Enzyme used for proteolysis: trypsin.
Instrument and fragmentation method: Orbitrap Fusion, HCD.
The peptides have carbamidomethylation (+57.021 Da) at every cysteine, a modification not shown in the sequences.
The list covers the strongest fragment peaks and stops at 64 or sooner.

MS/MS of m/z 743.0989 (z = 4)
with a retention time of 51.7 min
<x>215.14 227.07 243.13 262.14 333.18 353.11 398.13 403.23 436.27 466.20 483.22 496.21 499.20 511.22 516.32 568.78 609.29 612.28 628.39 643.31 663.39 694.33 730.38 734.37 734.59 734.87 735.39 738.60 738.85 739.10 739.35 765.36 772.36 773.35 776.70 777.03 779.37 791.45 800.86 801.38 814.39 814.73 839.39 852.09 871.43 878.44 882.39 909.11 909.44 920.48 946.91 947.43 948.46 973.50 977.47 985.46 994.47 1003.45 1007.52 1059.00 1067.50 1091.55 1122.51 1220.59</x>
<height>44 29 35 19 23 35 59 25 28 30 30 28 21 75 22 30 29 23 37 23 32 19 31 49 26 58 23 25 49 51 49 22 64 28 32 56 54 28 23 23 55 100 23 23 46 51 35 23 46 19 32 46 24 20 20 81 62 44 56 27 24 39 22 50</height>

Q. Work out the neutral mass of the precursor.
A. 2968.366 Da, from (m/z − 1.00728) × 4.

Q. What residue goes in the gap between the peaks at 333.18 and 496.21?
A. They sit 163.03 apart, and that matches methionine (M) with dioxidation (residue mass 163.03).

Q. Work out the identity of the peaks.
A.
262.14 y(2) +DK
333.18 y(3) +A
496.21 y(4) +M(diox)
609.29 y(5) +I
772.36 y(6) +Y
871.43 y(7) +V
985.46 y(8) +N
800.86 y(13)(2+)
882.39 y(14)(2+) +Y
946.91 y(15)(2+) +E
1003.45 y(16)(2+) +L
1067.50 y(17)(2+) +K
776.70 y(19)(3+) +GH
814.39 y(20)(3+) +L
852.09 y(21)(3+) +I
909.11 y(23)(3+) +GN
1059.00 y(17)-NH3(2+)
227.07 b(2)-H2O
398.13 b(4)-H2O
511.22 b(5)-H2O
738.60 prec-H2O(4+)
738.85 prec-NH3(4+)
436.27 int. LGHK
777.03 y(19)(3+) iso1
814.73 y(20)(3+) iso1
909.44 y(23)(3+) iso1

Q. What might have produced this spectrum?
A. EDGNILGHKLEYNYNSHNVYIM(diox)ADK
How sure: 0.90

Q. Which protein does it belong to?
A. Green fluorescent protein (GFP, P42212, Aequorea victoria), residues 132 to 156.